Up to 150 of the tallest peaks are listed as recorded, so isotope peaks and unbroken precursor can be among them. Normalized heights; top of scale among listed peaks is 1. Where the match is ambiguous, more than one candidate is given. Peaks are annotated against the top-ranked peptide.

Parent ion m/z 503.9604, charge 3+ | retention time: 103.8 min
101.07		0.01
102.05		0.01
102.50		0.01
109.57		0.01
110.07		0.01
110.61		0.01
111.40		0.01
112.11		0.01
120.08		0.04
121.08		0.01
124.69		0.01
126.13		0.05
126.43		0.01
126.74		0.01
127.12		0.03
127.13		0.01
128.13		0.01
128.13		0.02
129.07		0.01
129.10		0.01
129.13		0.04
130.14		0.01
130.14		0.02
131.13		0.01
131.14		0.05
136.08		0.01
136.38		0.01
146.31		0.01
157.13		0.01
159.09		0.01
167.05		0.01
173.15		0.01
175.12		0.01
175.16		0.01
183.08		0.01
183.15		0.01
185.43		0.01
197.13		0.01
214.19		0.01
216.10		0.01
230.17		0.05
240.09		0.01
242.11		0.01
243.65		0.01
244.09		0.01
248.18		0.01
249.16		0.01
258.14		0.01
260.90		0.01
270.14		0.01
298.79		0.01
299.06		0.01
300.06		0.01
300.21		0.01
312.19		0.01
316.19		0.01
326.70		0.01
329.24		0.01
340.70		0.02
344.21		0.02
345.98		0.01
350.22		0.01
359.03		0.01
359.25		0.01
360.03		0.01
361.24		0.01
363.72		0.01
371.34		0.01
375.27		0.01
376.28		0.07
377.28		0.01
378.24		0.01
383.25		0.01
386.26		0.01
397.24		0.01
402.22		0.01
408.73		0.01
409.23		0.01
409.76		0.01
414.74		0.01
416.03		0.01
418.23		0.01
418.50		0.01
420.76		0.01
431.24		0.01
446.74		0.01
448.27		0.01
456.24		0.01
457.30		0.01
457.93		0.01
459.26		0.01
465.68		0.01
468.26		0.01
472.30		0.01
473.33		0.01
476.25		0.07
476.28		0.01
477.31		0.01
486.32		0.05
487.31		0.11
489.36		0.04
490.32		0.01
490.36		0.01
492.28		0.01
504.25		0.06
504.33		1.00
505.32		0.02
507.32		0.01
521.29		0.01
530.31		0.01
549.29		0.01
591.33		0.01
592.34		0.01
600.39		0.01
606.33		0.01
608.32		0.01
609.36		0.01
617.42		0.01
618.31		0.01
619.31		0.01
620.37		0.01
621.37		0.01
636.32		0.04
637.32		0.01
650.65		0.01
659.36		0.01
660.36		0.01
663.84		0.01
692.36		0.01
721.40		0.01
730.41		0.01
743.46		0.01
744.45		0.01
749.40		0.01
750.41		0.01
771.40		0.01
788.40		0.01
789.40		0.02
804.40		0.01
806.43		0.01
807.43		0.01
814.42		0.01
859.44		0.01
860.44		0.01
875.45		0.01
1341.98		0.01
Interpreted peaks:
376.28	y1
489.36	y2
617.42	y3
402.22	b2
549.29	b3
636.32	b4
749.40	b5
806.43	b6
359.25	y1-NH3
600.39	y3-NH3
344.21	y4-NH3^2+
743.46	y5-H2O
744.45	y5-NH3
618.31	b4-H2O
875.45	b7-H2O
521.29	a3
608.32	a4
258.14	SLG internal
101.07	imm(Q)
120.08	imm(F)
230.17	whole tag
126.13	reporter ion
127.12	reporter ion
127.13	reporter ion
128.13	reporter ion
128.13	reporter ion
129.13	reporter ion
130.14	reporter ion
130.14	reporter ion
131.13	reporter ion
131.14	reporter ion
121.08	imm(F) 13C
377.28	y1 13C
490.36	y2 13C
619.31	b4-H2O 13C
637.32	b4 13C
750.41	b5 13C
807.43	b6 13C
Suggested sequence: (tmt)-DGFSLGSQLK(tmt)
Certainty: 99%
PTMs: a TMT 6/10/11-plex tag on the N-terminus and a TMT 6/10/11-plex tag on K10
Calculated monoisotopic mass: 1508.8604 Da
Cleavages seen: 8 of 9
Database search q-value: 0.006
Source protein: Myosin XVIIIA (MYO18A, A0ABI8AK07)
Residues: 318-327
Organism: Felis catus
Neutral mass: 1508.859 Da

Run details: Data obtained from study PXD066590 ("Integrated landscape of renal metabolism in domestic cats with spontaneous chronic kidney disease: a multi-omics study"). Species sampled: Felis catus. Sample conditions: material: kidney cortex. The digesting enzyme was trypsin. Which instrument? Orbitrap Fusion Lumos.